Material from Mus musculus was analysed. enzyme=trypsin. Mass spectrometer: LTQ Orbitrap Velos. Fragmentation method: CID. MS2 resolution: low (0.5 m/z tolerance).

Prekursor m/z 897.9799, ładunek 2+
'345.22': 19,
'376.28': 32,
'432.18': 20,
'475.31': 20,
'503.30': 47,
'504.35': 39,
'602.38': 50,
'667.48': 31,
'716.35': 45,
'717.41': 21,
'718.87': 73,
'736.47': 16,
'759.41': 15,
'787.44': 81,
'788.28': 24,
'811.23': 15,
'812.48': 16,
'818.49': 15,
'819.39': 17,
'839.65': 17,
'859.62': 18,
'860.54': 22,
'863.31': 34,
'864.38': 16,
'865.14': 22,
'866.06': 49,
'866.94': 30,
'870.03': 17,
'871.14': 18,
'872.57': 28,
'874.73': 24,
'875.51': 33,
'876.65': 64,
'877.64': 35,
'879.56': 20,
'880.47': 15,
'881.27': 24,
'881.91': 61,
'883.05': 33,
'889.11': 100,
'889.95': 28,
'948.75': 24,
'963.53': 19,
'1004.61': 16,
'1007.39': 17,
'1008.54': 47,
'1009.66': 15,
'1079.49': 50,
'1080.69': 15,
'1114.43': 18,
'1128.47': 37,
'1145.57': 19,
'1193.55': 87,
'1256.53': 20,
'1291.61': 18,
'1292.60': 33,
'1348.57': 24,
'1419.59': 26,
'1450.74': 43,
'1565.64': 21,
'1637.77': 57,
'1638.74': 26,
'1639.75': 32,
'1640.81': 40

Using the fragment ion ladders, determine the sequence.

The precursor appears at m/z 897.9799 with charge 2+; its neutral mass is 1793.945 Da.

The y-ion series, read from the C-terminus, with a start of 19.018 (water plus a proton):
y1 376.28: +357.26 = K(+229.16)
y 504.35: +128.07 = perhaps Q, or A + G (order unknown)
y 667.48: +163.13 = Y
y 1008.54: +341.06 = perhaps C(+125.05) + L/I (order unknown)
y 1079.49: +70.95 = A
y 1193.55: +114.06 = N
y 1292.60: +99.05 = V
y 1450.74: +158.14 = perhaps A + S, or G + T (order unknown)
Remaining mass between the last y ion and MH+: 344.21 = D with the terminal +229.16

Stepping through the b ions from the N-terminus, beginning from a proton (1.007):
b1 345.22: +344.21 = D with the terminal +229.16
b2 432.18: +86.96 = S
b3 503.30: +71.12 = A
b4 602.38: +99.08 = V
b5 716.35: +113.97 = N
b6 787.44: +71.09 = A
b8 1128.47: +341.03 = perhaps C(+125.05) + L/I (order unknown)
b9 1291.61: +163.14 = Y
b10 1348.57: +56.96 = G
b11 1419.59: +71.02 = A
Gap from the last b ion to MH+ - H2O: 357.35 = K(+229.16)

Putting the steps together: (tmt)-DSAVNA[341.03 Da]YGAK(tmt). This is not a full sequence.

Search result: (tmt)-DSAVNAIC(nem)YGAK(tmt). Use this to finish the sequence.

IC(nem) accounts for the 341.03 gap (calc. 341.141).
Its calculated mass is 1793.939 Da, and the precursor gives 1793.945.

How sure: 0.99
Ions assigned:
345.22: b(1)
376.28: y(1)
432.18: b(2)
475.31: a(3)
503.30: b(3)
504.35: y(3)
602.38: b(4)
667.48: y(4)
716.35: b(5)
717.41: b(5) 13C
759.41: a(6)
787.44: b(6)
788.28: b(6) 13C
889.11: precursor-H2O++
1008.54: y(6)
1009.66: y(6) 13C
1079.49: y(7)
1080.69: y(7) 13C
1128.47: b(8)
1193.55: y(8)
1291.61: b(9)
1292.60: y(9)
1348.57: b(10)
1419.59: b(11)
1450.74: y(11)